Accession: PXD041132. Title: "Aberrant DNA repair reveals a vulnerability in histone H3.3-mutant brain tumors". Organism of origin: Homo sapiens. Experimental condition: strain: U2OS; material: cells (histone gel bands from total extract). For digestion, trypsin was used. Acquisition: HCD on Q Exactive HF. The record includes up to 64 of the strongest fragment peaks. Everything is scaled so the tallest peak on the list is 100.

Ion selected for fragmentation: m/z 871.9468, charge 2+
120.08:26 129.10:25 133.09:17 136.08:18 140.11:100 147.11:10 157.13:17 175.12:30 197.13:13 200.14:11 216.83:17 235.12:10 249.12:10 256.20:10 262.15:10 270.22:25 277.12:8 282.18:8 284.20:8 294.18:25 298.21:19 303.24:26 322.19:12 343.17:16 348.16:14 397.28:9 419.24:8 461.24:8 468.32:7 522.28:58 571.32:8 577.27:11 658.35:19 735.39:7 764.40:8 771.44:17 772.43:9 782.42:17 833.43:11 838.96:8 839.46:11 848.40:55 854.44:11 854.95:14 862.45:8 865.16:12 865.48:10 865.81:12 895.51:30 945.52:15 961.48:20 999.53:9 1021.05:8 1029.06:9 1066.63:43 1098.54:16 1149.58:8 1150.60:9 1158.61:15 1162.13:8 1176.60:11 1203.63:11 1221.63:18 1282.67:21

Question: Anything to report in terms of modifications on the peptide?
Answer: Yes, the peptide is modified: propionylation on K5.

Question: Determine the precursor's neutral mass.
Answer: 1741.879 Da, i.e. (m/z − 1.00728) × 2.

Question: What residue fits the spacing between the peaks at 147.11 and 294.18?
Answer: The observed gap, 147.07, agrees with the residue mass of phenylalanine (F), 147.07.

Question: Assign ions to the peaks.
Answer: 120.08 immonium F, 129.10 y1-H2O, 147.11 y1, 249.12 a2, 277.12 b2, 294.18 y2, 348.16 b3, 461.24 b4, 522.28 y4, 782.42 b6, 848.40 y7, 895.51 b7, 961.48 y8, 1098.54 y9, 1203.63 b10-H2O, 1221.63 b10, 1282.67 y10

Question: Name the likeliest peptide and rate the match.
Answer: EFALK(+56.03)HLPNDPMFK
P(correct): 90%